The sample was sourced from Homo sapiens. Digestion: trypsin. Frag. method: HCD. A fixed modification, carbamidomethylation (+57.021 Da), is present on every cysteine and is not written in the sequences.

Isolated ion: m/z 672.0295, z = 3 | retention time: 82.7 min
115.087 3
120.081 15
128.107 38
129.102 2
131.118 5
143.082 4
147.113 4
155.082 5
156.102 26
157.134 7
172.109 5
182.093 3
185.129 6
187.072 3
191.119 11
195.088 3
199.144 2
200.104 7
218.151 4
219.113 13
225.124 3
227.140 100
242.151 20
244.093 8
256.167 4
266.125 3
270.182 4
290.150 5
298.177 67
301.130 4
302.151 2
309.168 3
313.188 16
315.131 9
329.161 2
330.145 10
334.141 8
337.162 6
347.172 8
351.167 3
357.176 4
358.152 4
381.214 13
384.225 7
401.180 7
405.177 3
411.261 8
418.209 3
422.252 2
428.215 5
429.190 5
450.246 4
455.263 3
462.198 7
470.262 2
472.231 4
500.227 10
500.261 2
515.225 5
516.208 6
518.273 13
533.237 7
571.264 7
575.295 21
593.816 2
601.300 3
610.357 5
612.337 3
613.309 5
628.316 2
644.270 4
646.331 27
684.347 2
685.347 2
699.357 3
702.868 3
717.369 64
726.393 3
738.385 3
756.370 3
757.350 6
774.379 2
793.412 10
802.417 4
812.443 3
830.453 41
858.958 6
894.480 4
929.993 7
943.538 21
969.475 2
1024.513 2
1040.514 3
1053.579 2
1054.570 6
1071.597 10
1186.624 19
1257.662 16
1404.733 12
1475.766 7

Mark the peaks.
147.113  y1 +K
218.151  y2 +A
381.214  y3 +Y
518.273  y4 +H
575.295  y5 +G
646.331  y6 +A
717.369  y7 +A
830.453  y8 +I
943.538  y9 +L
1071.597  y10 +Q
1186.624  y11 +D
593.816  y11^2+
1257.662  y12 +A
1404.733  y13 +F
702.868  y13^2+
1475.766  y14 +A
738.385  y14^2+
802.417  y15^2+ +Q
858.958  y16^2+ +L
894.480  y17^2+ +A
929.993  y18^2+ +A
156.102  b1 +[Acetyl]-I
227.140  b2 +A
298.177  b3 +A
411.261  b4 +L
610.357  b6 +QA
129.102  y1-18
500.261  y4-18
1054.570  y10-17
793.412  y15-18^2+
128.107  a1
199.144  a2
270.182  a3
115.087  AA-28 internal
143.082  AA internal
157.134  AL-28 internal
172.109  QA-28 internal
185.129  AL internal
187.072  AD internal
191.119  AF-28 internal
195.088  GH internal
200.104  QA internal
219.113  AF internal
242.151  LQ internal
244.093  DQ internal
256.167  AAL internal
266.125  AGH internal
290.150  AFA internal
301.130  HY internal
313.188  ALQ internal
315.131  ADQ internal
334.141  FAD internal
337.162  AAGH internal
347.172  QAF internal
357.176  DQL internal
358.152  GHY internal
384.225  AALQ internal
405.177  AFAD internal
418.209  QAFA internal
428.215  ADQL internal
429.190  AGHY internal
462.198  FADQ internal
470.262  DQLI internal
120.081  imm. F

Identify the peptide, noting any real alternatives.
{"[Acetyl]-IAALQAFADQLIAAGHYAK": 0.99}

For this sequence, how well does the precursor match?
Calculated m/z: 672.0301; error: -0.8 ppm.

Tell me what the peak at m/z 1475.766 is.
For m/z 1475.766, the assignment is y14: the last 14 residues (AFADQLIAAGHYAK), charge 1+.